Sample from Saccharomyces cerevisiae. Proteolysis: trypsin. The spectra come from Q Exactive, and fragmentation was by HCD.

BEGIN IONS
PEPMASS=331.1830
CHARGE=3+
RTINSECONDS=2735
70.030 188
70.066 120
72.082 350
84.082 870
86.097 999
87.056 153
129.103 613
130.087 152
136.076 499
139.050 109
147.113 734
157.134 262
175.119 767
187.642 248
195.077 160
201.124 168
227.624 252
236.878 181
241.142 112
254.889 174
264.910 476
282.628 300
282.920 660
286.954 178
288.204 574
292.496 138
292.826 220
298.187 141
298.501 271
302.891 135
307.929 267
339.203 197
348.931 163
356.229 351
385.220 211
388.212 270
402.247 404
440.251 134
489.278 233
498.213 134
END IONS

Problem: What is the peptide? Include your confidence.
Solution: KLNM[Oxidation]SNIR (99%)

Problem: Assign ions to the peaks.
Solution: imm. K-NH3 = 84.082 | imm. L/I = 86.097 | imm. N = 87.056 | y1 = 175.119 | y2 = 288.204 | b3-NH3 = 339.203 | b3 = 356.229 | y3-NH3 = 385.220 | y3 = 402.247 | y4 = 489.278

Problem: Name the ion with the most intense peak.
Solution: The peak at m/z 86.097 is assigned to imm. L/I, which represents the immonium ion of leucine or isoleucine.

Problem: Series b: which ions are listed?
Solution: b3.